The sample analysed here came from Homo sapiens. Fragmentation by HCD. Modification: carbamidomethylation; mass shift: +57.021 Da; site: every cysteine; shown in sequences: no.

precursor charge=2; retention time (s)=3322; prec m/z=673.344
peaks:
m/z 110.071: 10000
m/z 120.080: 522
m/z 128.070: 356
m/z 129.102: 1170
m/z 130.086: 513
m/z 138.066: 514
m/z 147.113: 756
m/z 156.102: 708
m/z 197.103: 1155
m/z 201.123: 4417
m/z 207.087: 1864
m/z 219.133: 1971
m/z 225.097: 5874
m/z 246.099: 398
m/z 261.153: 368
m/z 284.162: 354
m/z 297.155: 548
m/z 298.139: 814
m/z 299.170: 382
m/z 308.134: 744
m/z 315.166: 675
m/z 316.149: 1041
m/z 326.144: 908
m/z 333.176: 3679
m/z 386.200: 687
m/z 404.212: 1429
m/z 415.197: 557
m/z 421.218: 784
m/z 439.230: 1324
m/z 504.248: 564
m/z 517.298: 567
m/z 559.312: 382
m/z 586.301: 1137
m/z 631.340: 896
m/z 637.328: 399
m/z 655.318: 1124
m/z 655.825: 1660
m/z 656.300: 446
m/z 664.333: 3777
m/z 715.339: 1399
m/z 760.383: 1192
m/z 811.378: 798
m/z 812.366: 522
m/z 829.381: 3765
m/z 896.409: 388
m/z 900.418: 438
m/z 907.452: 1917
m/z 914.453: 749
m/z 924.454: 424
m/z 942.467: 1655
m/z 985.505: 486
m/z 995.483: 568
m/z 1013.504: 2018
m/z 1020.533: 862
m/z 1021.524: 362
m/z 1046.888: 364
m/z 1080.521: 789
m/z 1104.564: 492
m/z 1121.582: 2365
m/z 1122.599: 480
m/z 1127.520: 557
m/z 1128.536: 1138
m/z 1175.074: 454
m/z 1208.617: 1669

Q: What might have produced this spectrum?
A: HSTIFENLAN(deam)KA (99%)

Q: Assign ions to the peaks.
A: y3 at 333.176, y4 at 404.212, y5 at 517.298, y6 at 631.340, y7 at 760.383, y8 at 907.452, y9 at 1020.533, y10 at 1121.582, y11 at 1208.617, b2 at 225.097, b3 at 326.144, b4 at 439.230, b5 at 586.301, b6 at 715.339, b7 at 829.381, b7²⁺ at 415.197, b8 at 942.467, b9 at 1013.504, b10 at 1128.536, y2-NH3 at 201.123, y3-H2O at 315.166, y3-NH3 at 316.149, y4-H2O at 386.200, y10-NH3 at 1104.564, b2-H2O at 207.087, b3-H2O at 308.134, b4-H2O at 421.218, b7-H2O at 811.378, b7-NH3 at 812.366, b8-H2O at 924.454, b9-H2O at 995.483, a2 at 197.103, a9 at 985.505, precursor-H2O²⁺ at 664.333, internal NLA at 299.170, internal IFEN at 504.248, imm(H) at 110.071, imm(F) at 120.080

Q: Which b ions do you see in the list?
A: b2, b3, b4, b5, b6, b7, b8, b9 and b10.

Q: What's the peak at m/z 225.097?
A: The peak at m/z 225.097 is b2: the first 2 residues (HS), charge 1+.

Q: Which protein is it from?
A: Serotransferrin (TF, P02787), residues 226 to 237.

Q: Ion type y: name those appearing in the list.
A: y3, y4, y5, y6, y7, y8, y9, y10 and y11.